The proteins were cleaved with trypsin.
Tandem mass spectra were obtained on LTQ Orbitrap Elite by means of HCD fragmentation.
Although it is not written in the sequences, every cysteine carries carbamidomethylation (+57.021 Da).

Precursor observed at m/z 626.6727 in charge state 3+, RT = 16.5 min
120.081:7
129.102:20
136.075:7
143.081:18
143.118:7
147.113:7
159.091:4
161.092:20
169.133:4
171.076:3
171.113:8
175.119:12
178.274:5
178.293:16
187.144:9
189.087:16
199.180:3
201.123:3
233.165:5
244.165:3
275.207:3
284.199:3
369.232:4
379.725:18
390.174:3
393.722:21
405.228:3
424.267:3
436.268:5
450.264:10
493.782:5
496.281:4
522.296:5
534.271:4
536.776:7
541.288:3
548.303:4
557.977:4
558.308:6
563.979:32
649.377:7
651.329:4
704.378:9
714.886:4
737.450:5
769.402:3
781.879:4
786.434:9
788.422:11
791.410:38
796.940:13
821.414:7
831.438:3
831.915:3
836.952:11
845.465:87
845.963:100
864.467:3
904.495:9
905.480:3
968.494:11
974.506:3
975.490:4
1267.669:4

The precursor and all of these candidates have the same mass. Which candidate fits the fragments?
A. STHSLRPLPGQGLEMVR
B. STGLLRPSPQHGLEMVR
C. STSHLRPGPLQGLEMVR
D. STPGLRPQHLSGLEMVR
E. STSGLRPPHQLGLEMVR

D, sequence STPGLRPQHLSGLEMVR. Matched b and y fragment ions: 6 for A, 6 for B, 6 for C, 9 for D and 6 for E.

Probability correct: 99%
Peak annotations:
175.119  y1
405.228  y3
534.271  y4
704.378  y6
791.410  y7
904.495  y8
796.940  y14^2
845.465  y15^2
563.979  y15^3
189.087  b2
788.422  y14-NH3^2
836.952  y15-NH3^2
171.076  b2-H2O
161.092  a2
424.267  internal PGLR
649.377  internal PGLRPQ
845.963  y15^2+i